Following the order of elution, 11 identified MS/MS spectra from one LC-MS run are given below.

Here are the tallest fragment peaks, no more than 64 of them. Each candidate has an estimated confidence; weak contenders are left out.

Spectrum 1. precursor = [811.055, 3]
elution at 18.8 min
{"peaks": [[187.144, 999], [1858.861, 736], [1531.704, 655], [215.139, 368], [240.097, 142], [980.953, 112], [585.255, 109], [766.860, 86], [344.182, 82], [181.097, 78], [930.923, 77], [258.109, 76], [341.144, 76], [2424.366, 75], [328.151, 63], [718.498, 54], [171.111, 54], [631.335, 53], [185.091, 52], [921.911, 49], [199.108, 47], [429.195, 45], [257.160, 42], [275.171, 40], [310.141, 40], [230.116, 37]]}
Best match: TLEQTPTEPESSKQDEVQEQK
Chance of being right: 0.90
Could also be: n/a
Chemical formula: C100H163N27O43; Bond coverage: 6 of 20; Protein's organism: Sordaria macrospora; Observed mass: 2430.143 Da; Order not shown by the fragments: T1-L2, Q4-T5, P6-E8, P9-E16, V17-E19, Q20-K21
Explained peaks:
171.111  TP-CO internal
181.097  TP-H2O internal
187.144  a2
199.108  TP internal
215.139  b2
240.097  EQ-H2O internal
257.160  y2-H2O
258.109  EQ internal
275.171  y2
310.141  PTE-H2O internal
328.151  PTE internal
344.182  b3
429.195  y7-H2O^2
631.335  y5
1531.704  y13
1858.861  y16

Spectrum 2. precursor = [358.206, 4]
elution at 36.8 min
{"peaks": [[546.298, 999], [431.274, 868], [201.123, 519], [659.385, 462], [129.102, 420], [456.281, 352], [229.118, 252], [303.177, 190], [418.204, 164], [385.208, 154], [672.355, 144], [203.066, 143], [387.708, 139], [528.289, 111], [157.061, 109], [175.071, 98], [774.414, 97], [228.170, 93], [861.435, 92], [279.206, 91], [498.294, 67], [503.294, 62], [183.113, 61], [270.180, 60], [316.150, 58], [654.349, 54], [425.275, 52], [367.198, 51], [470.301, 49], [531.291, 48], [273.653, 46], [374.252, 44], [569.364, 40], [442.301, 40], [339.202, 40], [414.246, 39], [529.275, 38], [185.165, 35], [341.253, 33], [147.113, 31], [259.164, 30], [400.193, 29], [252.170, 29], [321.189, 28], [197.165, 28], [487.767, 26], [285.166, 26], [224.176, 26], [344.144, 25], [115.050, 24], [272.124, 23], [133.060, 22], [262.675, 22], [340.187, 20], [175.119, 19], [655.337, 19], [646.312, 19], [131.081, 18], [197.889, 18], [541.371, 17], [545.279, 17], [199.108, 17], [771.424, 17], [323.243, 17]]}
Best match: VKLDLSDLDGARK
Chance of being right: 0.99
Could also be: n/a
Chemical formula: C61H108N18O21; Bond coverage: 10 of 12; Protein's organism: Sordaria macrospora; Observed mass: 1428.795 Da; Order not shown by the fragments: V1-K2, A11-R12
Explained peaks:
129.102  y1-H2O
147.113  y1
175.071  SD-CO internal
183.113  LS-H2O internal
201.123  LS internal
203.066  SD internal
228.170  b2
229.118  LD internal
273.653  y5^2
285.166  GAR internal
316.150  DLS internal
321.189  y6-H2O^2
323.243  b3-H2O
341.253  b3
344.144  DLD internal
374.252  y3
387.708  y7^2
400.193  DGAR internal
414.246  y4-NH3
431.274  y4
456.281  b4
487.767  y9^2
528.289  y5-H2O
529.275  y5-NH3
541.371  a5
545.279  y10^2
546.298  y5
569.364  b5
659.385  y6
771.424  b7
774.414  y7
861.435  y8

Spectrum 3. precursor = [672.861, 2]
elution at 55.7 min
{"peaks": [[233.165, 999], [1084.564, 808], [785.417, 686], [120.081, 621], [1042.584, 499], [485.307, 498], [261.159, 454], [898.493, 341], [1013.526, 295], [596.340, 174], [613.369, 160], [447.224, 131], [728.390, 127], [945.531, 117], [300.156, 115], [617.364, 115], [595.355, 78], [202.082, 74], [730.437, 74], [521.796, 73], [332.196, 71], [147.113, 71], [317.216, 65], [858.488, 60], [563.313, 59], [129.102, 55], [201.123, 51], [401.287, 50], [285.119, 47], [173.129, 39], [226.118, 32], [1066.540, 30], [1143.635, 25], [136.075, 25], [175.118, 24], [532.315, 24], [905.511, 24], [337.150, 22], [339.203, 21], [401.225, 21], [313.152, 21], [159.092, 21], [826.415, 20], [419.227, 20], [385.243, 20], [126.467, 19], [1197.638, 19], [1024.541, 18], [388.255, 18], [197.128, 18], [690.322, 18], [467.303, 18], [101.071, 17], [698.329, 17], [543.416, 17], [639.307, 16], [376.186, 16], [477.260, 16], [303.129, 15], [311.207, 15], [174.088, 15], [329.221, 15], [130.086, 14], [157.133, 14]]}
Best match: FLADLGDQPAGLK
Chance of being right: 0.99
Could also be: n/a
Chemical formula: C61H97N15O19; Bond coverage: 11 of 12; Protein's organism: Sordaria macrospora; Observed mass: 1343.707 Da; Order not shown by the fragments: G11-L12
Explained peaks:
101.071  Q immonium
120.081  F immonium
129.102  y1-H2O
130.086  y1-NH3
147.113  y1
226.118  QP internal
233.165  a2
261.159  b2
300.156  LAD internal
317.216  y3
332.196  b3
339.203  PAGL internal
388.255  y4
419.227  a4
447.224  b4
485.307  y5
596.340  y6-NH3
613.369  y6
728.390  y7
785.417  y8
898.493  y9
1013.526  y10
1066.540  y11-H2O
1084.564  y11
1197.638  y12

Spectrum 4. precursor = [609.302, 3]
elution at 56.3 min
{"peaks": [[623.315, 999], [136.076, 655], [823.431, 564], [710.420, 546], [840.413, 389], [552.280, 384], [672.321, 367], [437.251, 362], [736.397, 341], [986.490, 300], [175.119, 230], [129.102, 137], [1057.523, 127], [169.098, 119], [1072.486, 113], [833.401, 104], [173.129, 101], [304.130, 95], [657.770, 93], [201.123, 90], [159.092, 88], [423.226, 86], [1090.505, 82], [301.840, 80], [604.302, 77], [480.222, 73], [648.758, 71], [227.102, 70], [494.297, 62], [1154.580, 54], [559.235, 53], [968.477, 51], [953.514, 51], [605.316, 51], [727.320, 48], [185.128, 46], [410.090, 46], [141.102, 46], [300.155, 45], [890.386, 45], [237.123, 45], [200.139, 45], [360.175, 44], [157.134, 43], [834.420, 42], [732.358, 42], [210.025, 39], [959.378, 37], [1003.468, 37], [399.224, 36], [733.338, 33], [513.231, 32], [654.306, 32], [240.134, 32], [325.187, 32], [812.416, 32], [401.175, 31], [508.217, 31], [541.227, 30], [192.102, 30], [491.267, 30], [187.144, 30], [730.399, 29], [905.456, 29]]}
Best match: AKEDDIPAYSLADYVR
Chance of being right: 0.99
Could also be: n/a
Chemical formula: C81H124N20O28; Bond coverage: 11 of 15; Protein's organism: Sordaria macrospora; Observed mass: 1824.884 Da; Order not shown by the fragments: A1-K2, E3-D5, Y14-V15
Explained peaks:
136.076  Y immonium
141.102  PA-CO internal
157.134  LA-CO internal
169.098  PA internal
173.129  SL-CO internal
175.119  y1
185.128  LA internal
200.139  b2
201.123  SL internal
300.155  LAD internal
437.251  y3
541.227  b5-H2O
552.280  y4
559.235  b5
605.316  y5-H2O
623.315  y5
654.306  b6-H2O
672.321  b6
736.397  y6
812.416  a8
823.431  y7
840.413  b8
968.477  y8-H2O
986.490  y8
1003.468  b9
1057.523  y9
1072.486  b10-H2O
1090.505  b10
1154.580  y10

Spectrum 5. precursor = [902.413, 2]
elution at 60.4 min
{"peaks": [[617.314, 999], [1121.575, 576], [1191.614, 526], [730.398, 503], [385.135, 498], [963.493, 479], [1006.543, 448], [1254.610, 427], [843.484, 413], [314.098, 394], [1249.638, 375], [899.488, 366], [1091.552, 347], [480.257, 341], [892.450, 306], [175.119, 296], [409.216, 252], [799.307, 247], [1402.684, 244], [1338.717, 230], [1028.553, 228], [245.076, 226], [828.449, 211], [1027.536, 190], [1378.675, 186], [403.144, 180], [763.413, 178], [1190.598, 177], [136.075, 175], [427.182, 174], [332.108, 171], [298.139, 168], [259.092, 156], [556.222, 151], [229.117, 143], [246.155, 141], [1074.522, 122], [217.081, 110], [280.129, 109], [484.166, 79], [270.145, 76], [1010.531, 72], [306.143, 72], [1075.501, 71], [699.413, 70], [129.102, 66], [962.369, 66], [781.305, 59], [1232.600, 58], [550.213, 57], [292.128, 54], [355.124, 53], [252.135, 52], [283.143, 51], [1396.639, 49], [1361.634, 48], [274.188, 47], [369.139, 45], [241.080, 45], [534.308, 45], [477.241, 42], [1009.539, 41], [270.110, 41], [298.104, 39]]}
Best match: DESAFYQAETQM(ox)LVR
Chance of being right: 0.99
Could also be: n/a
Chemical formula: C77H118N20O28S; Bond coverage: 11 of 14; Protein's organism: Sordaria macrospora; Observed mass: 1802.811 Da; Order not shown by the fragments: D1-E2, T10-Q11, M12-L13
Explained peaks:
136.075  Y immonium
175.119  y1
217.081  a2
245.076  b2
274.188  y2
306.143  SAF internal
314.098  b3-H2O
332.108  b3
385.135  b4-H2O
403.144  b4
534.308  y4
550.213  b5
699.413  y6-CH4SO
763.413  y6
892.450  y7
899.488  y8-CH4SO
963.493  y8
1074.522  y9-NH3
1091.552  y9
1254.610  y10

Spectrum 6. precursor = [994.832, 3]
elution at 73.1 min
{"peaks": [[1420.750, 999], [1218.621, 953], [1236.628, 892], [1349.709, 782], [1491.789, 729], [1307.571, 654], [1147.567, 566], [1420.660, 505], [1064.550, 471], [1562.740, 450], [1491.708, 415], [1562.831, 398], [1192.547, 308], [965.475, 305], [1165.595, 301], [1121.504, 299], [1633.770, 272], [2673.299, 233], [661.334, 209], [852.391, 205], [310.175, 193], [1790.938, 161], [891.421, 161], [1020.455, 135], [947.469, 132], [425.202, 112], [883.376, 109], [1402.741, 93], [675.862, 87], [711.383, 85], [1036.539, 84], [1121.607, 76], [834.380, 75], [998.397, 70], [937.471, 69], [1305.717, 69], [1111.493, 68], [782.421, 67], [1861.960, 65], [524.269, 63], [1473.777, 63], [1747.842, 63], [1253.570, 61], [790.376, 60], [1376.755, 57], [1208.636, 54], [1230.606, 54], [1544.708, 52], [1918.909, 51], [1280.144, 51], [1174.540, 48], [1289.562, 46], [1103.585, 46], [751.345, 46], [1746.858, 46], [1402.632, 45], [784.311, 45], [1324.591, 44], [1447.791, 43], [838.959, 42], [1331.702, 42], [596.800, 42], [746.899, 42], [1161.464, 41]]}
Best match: DTRPSGHTLVTALAAALDATETEHVDYK
Chance of being right: 0.99
Could also be: n/a
Chemical formula: C128H204N36O46; Bond coverage: 20 of 27; Protein's organism: Sordaria macrospora; Observed mass: 2981.474 Da; Order not shown by the fragments: D1-H7, Y27-K28
Explained peaks:
310.175  y2
425.202  y3
524.269  y4
661.334  y5
751.345  b7
790.376  y6
834.380  b8-H2O
852.391  b8
891.421  y7
947.469  b9-H2O
965.475  b9
1020.455  y8
1064.550  b10
1121.504  y9
1147.567  b11-H2O
1165.595  b11
1174.540  y10-H2O
1192.547  y10
1208.636  a12
1218.621  b12-H2O
1236.628  b12
1289.562  y11-H2O
1307.571  y11
1331.702  b13-H2O
1349.709  b13
1402.632  y12-H2O
1402.741  b14-H2O
1420.660  y12
1420.750  b14
1473.777  b15-H2O
1491.708  y13
1491.789  b15
1544.708  y14-H2O
1562.740  y14
1562.831  b16
1633.770  y15
1746.858  y16
1790.938  b18
1861.960  b19
1918.909  y18
2673.299  b26

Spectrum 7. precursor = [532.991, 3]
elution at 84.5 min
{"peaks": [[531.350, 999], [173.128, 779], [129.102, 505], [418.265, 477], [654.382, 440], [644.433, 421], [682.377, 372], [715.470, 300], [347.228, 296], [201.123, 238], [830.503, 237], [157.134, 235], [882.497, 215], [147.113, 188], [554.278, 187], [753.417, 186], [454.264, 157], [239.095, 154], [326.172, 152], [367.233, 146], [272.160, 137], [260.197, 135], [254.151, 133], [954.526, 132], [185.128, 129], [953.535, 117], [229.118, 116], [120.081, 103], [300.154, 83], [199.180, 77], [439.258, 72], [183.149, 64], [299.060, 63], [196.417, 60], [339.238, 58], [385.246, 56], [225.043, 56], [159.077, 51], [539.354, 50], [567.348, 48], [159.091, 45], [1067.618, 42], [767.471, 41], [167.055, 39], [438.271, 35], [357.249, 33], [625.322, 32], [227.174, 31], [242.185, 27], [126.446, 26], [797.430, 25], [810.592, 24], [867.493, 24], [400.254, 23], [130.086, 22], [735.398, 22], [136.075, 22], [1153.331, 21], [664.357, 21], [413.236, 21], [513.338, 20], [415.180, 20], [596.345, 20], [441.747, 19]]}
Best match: SIKPIDLDAIIASIK
Chance of being right: 0.99
Could also be: n/a
Chemical formula: C73H129N17O22; Bond coverage: 11 of 14; Protein's organism: Sordaria macrospora; Observed mass: 1595.951 Da; Order not shown by the fragments: S1-I2, K3-I5
Explained peaks:
129.102  y1-H2O
130.086  y1-NH3
147.113  y1
157.134  AI-CO internal
159.077  AS internal
173.128  a2
185.128  AI internal
199.180  II-CO internal
201.123  b2
227.174  II internal
229.118  ID internal
242.185  y2-H2O
254.151  IAS-H2O internal
260.197  y2
272.160  IAS internal
300.154  LDA internal
326.172  PID internal
339.238  IKP internal
347.228  y3
385.246  IIAS internal
400.254  y4-H2O
413.236  LDAI internal
415.180  DLDA internal
418.265  y4
439.258  PIDL internal
441.747  b8^2
454.264  KPID internal
513.338  y5-H2O
531.350  y5
539.354  b5
554.278  PIDLD internal
625.322  PIDLDA internal
644.433  y6
654.382  b6
715.470  y7
767.471  b7
830.503  y8
882.497  b8
953.535  b9

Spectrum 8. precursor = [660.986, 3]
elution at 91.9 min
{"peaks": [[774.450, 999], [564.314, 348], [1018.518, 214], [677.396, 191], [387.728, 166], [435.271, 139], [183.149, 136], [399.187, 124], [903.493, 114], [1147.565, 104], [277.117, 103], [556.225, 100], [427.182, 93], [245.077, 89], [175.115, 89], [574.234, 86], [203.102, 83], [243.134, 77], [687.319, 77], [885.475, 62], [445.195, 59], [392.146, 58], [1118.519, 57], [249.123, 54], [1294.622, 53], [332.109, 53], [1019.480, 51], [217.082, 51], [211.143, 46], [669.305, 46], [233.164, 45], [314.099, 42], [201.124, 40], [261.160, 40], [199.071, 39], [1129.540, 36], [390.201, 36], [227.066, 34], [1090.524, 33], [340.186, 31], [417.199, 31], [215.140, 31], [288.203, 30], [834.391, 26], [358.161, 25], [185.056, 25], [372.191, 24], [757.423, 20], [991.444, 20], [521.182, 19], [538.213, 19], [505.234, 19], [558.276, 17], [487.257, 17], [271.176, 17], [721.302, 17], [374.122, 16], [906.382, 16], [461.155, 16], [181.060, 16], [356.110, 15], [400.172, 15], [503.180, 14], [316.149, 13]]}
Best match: ESDIELFEDEPIEFIR
Chance of being right: 0.99
Could also be: n/a
Chemical formula: C89H133N19O32; Bond coverage: 13 of 15; Protein's organism: Sordaria macrospora; Observed mass: 1979.936 Da; Order not shown by the fragments: E1-S2, I15-R16
Explained peaks:
183.149  PI-CO internal
199.071  b2-H2O
211.143  PI internal
215.140  IE-CO internal
217.082  b2
227.066  ED-H2O internal
233.164  LF-CO internal
243.134  IE internal
245.077  ED internal
249.123  FE-CO internal
261.160  LF internal
271.176  y2-NH3
277.117  FE internal
288.203  y2
314.099  b3-H2O
316.149  SDI internal
332.109  b3
340.186  EPI internal
356.110  EDE-H2O internal
358.161  DIE internal
372.191  ELF-H2O internal
374.122  EDE internal
387.728  y6^2
390.201  ELF internal
392.146  FED internal
417.199  a4
427.182  b4-H2O
435.271  y3
445.195  b4
487.257  PIEF internal
556.225  b5-H2O
564.314  y4
574.234  b5
669.305  b6-H2O
677.396  y5
687.319  b6
757.423  y6-NH3
774.450  y6
834.391  b7
885.475  y7-H2O
903.493  y7
1018.518  y8
1147.565  y9
1294.622  y10

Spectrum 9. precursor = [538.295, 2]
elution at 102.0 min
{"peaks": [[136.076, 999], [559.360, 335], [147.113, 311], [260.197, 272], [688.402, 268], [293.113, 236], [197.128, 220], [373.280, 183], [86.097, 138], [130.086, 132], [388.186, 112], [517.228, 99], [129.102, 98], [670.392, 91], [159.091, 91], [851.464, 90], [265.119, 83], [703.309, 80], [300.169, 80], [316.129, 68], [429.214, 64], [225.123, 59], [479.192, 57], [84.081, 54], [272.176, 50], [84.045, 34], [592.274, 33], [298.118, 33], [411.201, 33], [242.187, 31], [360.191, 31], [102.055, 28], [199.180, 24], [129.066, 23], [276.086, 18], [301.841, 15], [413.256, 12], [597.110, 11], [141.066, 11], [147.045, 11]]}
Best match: (pyro)-QLYEWLLK
Chance of being right: 0.99
Could also be: n/a
Chemical formula: C54H78N10O13; Bond coverage: 6 of 7; Protein's organism: Sordaria macrospora; Observed mass: 1074.575 Da; Order not shown by the fragments: Q1-L2
Explained peaks:
84.045  a1
84.081  K-NH3 immonium
86.097  L/I immonium
102.055  E immonium
129.102  y1-H2O
130.086  y1-NH3
136.076  Y immonium
147.113  y1
159.091  W immonium
197.128  a2
225.123  b2
242.187  y2-H2O
260.197  y2
265.119  YE-CO internal
272.176  WL-CO internal
293.113  YE internal
298.118  EW-H2O internal
300.169  WL internal
316.129  EW internal
360.191  a3
373.280  y3
388.186  b3
411.201  EWL-H2O internal
413.256  WLL internal
429.214  EWL internal
479.192  YEW internal
517.228  b4
559.360  y4
592.274  LYEW internal
670.392  y5-H2O
688.402  y5
703.309  b5
851.464  y6

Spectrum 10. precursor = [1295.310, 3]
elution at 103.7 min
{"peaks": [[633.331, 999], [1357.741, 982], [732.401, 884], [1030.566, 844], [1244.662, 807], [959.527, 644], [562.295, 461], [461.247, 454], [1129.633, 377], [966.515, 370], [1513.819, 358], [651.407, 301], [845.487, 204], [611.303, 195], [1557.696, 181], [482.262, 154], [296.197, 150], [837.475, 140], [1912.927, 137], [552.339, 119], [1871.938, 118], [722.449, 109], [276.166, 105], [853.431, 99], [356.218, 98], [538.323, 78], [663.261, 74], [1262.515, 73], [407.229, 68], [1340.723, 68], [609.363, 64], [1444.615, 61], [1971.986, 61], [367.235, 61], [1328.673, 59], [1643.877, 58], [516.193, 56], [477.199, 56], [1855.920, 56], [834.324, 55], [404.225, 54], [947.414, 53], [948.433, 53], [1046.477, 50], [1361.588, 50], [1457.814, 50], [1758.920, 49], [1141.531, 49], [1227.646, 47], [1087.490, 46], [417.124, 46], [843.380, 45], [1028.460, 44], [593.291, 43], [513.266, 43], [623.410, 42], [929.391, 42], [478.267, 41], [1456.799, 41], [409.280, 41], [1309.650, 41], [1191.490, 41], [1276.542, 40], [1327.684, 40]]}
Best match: IIEPVVADEPTYDADGNLVDDEGVLDVANIVATGQTR
Chance of being right: 0.99
Could also be: n/a
Chemical formula: C167H267N43O63; Bond coverage: 22 of 36; Protein's organism: Sordaria macrospora; Observed mass: 3882.908 Da; Order not shown by the fragments: I1-E3, P4-V5, P10-Y12, D13-L18, V19-E22, T36-R37
Explained peaks:
276.166  y2
296.197  PVV internal
356.218  b3
367.235  PVVA internal
404.225  y3
417.124  DDEG internal
461.247  y4
477.199  PTYD internal
482.262  PVVAD internal
552.339  b5
562.295  y5
611.303  PVVADE internal
623.410  a6
633.331  y6
651.407  b6
663.261  PTYDAD internal
722.449  b7
732.401  y7
837.475  b8
845.487  y8
959.527  y9
966.515  b9
1030.566  y10
1129.633  y11
1244.662  y12
1327.684  b12
1340.723  y13-NH3
1357.741  y13
1456.799  y14
1457.814  y14 isotope
1513.819  y15
1855.920  y18-NH3
1912.927  b18
1971.986  y19

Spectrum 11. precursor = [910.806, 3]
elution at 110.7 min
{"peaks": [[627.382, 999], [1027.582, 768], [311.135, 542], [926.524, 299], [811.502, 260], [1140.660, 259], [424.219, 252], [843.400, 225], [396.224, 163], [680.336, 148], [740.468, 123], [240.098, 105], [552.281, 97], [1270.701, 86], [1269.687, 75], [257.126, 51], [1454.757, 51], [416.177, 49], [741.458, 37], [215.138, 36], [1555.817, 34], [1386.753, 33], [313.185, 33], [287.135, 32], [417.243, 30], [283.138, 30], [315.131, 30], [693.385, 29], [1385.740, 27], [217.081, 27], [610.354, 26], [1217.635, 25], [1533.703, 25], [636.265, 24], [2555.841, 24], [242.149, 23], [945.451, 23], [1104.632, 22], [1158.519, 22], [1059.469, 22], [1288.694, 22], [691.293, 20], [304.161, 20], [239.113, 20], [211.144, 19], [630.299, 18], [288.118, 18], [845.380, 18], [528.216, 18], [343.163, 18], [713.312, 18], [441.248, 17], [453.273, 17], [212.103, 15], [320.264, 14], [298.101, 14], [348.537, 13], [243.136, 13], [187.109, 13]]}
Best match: QQALQQYTDVTGQEITDAIPLLER
Chance of being right: 0.99
Could also be: n/a
Chemical formula: C118H192N32O42; Bond coverage: 13 of 23; Protein's organism: Sordaria macrospora; Observed mass: 2729.396 Da; Order not shown by the fragments: A3-L4, Q5-V10, G12-Q13, P20-L21, E23-R24
Explained peaks:
211.144  IP internal
215.138  IT internal
217.081  TD internal
239.113  b2-H2O
240.098  b2-NH3
242.149  LQ internal
243.136  EI internal
257.126  b2
287.135  y2-NH3
288.118  TDA internal
304.161  y2
311.135  b3-NH3
313.185  QAL internal
315.131  GQE internal
416.177  TGQE internal
417.243  y3
424.219  b4-NH3
441.248  b4
453.273  PLLE internal
552.281  b5-NH3
610.354  y5-NH3
627.382  y5
680.336  b6-NH3
740.468  y6
811.502  y7
843.400  b7-NH3
926.524  y8
1027.582  y9
1059.469  b9-NH3
1140.660  y10
1269.687  y11
1270.701  y11 isotope
1454.757  y13
1555.817  y14

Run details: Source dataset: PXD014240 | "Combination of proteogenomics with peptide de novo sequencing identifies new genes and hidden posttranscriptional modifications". The sample comes from Sordaria macrospora. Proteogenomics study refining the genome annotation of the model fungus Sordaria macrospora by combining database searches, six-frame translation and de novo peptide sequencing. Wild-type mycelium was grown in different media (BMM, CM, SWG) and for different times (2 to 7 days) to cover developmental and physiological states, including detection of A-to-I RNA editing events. Sample details: strain: R19027 (wild type); genotype: wild type; genome: PRJNA391581; material: mycelium; time: 7 days; medium: BMM liquid medium; method: trypsin digestion, pH 8. Protease: trypsin.